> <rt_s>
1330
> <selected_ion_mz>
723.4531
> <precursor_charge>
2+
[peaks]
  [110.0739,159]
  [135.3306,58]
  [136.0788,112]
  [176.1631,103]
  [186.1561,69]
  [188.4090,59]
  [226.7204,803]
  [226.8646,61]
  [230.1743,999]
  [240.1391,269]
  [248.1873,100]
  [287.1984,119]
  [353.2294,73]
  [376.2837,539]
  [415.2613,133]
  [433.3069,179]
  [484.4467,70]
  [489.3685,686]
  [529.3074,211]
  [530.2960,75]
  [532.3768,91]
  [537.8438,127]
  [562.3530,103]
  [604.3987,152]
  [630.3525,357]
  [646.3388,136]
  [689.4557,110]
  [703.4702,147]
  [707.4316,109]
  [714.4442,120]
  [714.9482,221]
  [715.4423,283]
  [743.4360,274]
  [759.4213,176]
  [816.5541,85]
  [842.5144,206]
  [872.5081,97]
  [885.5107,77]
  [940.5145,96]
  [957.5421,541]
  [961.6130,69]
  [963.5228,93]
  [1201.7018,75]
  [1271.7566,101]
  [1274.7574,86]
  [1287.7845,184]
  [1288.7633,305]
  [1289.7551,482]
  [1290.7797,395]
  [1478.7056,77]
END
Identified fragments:
376.2837 → y1 +K[TMT6plex]
489.3685 → y2 +L
604.3987 → y3 +D
703.4702 → y4 +V
816.5541 → y5 +I
287.1984 → b1 +[TMT6plex]-G
415.2613 → b2 +Q
529.3074 → b3 +N
630.3525 → b4 +T
743.4360 → b5 +I
842.5144 → b6 +V
957.5421 → b7 +D
940.5145 → b7-17
715.4423 → a5
714.4442 → prec-18^2+
714.9482 → prec-17^2+
230.1743 → whole tag
First choice: [TMT6plex]-GQNTIVDLK[TMT6plex]
How sure: 99%
Mods: a TMT 6/10/11-plex tag on the N-terminus and a TMT 6/10/11-plex tag on K9
Formula: C58[13C]8H114N14[15N]2O19
Calculated monoisotopic mass: 1444.8655 Da
Precursor mass error: +18.1 ppm
Bonds covered: 8 of 8
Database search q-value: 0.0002
Protein's organism: Arabidopsis thaliana
Order not fixed by the main ion series: none
Likely co-fragmented peptide: [TMT6plex]-SEAELLAEK[TMT6plex], 2+, precursor 724.43. Ions: b4 646.3388, y4 689.4557, b5 759.4213, b6 872.5081

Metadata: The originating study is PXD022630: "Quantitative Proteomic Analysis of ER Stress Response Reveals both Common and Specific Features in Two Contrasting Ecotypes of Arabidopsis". The sample under study is from Arabidopsis thaliana. The sample: material: whole seedlings. Digestion: trypsin. Instrument and fragmentation method: Q Exactive, HCD.